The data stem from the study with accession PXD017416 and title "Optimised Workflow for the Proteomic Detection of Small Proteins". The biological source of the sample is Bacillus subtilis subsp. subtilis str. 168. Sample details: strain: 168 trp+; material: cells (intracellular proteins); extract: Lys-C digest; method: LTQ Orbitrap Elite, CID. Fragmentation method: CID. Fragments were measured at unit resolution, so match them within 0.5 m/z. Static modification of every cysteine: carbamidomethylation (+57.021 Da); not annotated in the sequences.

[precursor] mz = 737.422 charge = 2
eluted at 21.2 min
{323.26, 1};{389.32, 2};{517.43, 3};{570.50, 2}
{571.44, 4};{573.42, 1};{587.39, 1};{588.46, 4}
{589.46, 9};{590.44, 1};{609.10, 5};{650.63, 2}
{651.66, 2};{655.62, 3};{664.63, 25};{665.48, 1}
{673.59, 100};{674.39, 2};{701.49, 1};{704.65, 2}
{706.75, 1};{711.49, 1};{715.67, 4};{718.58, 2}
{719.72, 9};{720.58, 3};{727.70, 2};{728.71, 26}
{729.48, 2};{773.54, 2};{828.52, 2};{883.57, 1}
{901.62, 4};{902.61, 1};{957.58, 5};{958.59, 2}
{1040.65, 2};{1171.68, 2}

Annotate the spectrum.
mz,ion
517.43,y4
901.62,y8
729.48,b7
828.52,b8 +V
957.58,b9 +E
1171.68,b11 +TL
728.71,p-18^2
902.61,y8+i
958.59,b9+i

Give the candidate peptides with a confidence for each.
{"ESTVRGVVETLRK": "firm"}

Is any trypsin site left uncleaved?
2, after R5 and R12.

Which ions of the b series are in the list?
b7, b8, b9 and b11.

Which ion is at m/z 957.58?
m/z 957.58 is due to b9, that is, the first 9 residues (ESTVRGVVE), charge 1+.